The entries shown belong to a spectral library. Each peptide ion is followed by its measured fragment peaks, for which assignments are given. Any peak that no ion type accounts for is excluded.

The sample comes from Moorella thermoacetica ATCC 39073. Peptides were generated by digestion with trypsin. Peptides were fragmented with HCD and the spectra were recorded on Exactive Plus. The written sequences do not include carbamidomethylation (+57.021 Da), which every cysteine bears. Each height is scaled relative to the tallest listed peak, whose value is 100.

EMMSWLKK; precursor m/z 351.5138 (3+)
104.053=100 immonium M
86.097=50 immonium L/I
129.102=44 y1-H2O
84.045=32 immonium E-H2O
159.092=30 immonium W
661.402=26 y5
84.081=25 immonium K-NH3
331.205=21 y5++
388.291=20 y3
147.113=18 y1
275.207=18 y2
274.118=18 int(SW)
246.123=16 int(SW-CO)
242.186=14 int(LK)
191.085=13 int(MS-CO)
574.371=13 y4
130.086=11 y1-NH3
396.725=10 y6++
102.055=9 a1
219.080=6 int(MS)
243.079=5 b2-H2O
233.095=5 a2
287.689=4 y4++
257.196=4 y2-H2O
387.202=4 int(SWL)
74.061=4 y1++
272.176=4 int(WL-CO)
322.199=3 y5-H2O++
279.175=3 y4-NH3++
300.170=2 int(WL)
Reliability: 99%

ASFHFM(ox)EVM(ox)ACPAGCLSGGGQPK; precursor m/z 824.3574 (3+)
1128.545=100 y12
960.454=45 y10
965.415=35 b8
564.775=32 y12++
630.320=32 y7
556.729=27 b9++
244.165=25 y2
1183.487=22 b10
866.347=21 b7
543.291=18 y6
1031.493=17 y11
743.408=16 y8
903.436=15 y9
1112.450=14 b9
1343.518=14 b11
201.123=12 int(LS)
483.212=12 b8++
229.118=11 int(EV)
1119.490=11 b10-CH4SO
219.079=9 int(M(ox)A)
737.308=9 b6
1048.456=9 b9-CH4SO
590.267=9 b5
443.206=9 b4
226.119=8 int(QP)
386.149=8 int(CPAG)
1279.522=7 b11-CH4SO
901.415=7 b8-CH4SO
592.248=7 b10++
226.154=6 y2-H2O
937.425=6 a8
329.126=6 int(ACP)
547.725=6 b9-H2O++
486.268=6 y5
Reliability: 99%

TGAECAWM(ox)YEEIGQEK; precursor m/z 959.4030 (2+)
461.234=100 y4
995.465=54 y8
574.317=45 y5
1264.581=44 y10-CH4SO
230.113=43 b3
1142.500=41 y9
159.076=40 b2
1328.578=39 y10
1078.501=38 y9-CH4SO
703.361=31 y6
359.155=28 b4
832.403=27 y7
1399.616=25 y11
1335.619=22 y11-CH4SO
276.155=17 y2
201.086=16 int(AE)
361.116=16 int(AEC)
258.144=16 y2-H2O
572.212=15 b6-H2O
590.223=14 b6
1559.641=14 y12
290.079=13 int(EC)
1495.654=13 y12-CH4SO
341.144=12 b4-H2O
147.112=12 y1
519.186=11 b5
418.150=11 int(CAW)
159.091=11 immonium W
232.074=10 int(CA)
501.179=10 b5-H2O
331.160=9 a4
258.108=9 int(QE)
387.187=9 y3-NH3
212.103=7 b3-H2O
343.106=7 int(AEC-H2O)
404.213=7 y3
685.351=7 y6-H2O
334.120=7 int(WM(ox))
186.086=7 int(GQ)
386.204=7 y3-H2O
758.288=6 b7-H2O
133.043=6 immonium C(cam)
272.069=6 int(EC-H2O)
565.187=5 int(CAWM(ox))
204.080=5 int(CA-CO)
569.185=5 int(M(ox)YEE)
Reliability: 99%